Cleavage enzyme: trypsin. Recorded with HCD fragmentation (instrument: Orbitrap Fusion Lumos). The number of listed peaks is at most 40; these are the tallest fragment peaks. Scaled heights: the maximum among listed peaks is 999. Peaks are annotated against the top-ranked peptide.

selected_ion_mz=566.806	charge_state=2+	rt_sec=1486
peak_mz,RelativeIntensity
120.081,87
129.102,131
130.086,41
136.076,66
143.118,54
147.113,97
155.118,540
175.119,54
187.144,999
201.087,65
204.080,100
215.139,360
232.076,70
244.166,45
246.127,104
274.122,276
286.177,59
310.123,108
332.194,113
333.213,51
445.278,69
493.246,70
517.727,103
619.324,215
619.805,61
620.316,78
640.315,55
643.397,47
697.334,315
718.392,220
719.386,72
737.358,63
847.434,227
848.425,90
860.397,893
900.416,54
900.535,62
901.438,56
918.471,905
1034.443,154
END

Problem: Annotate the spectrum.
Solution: y1 at 147.11; y3 at 332.19; y4 at 445.28; y5 at 619.32; y6 at 718.39; y7 at 847.43; y8 at 918.47; b2 at 215.14; b3 at 286.18; y1-H2O at 129.10; y1-NH3 at 130.09; y8-NH3 at 901.44; a2 at 187.14; internal AE at 201.09; internal VC[Propionamide]-CO at 246.13; internal VC[Propionamide] at 274.12

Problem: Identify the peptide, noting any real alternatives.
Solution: TLAEVC[Propionamide]LGQK
Conf.: 0.90
Lower-ranked matches: nothing close

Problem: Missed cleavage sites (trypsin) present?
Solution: The peptide contains none.

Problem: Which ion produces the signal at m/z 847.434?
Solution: Peak at m/z 847.434, assigned y7: the last 7 residues (EVCLGQK), charge 1+.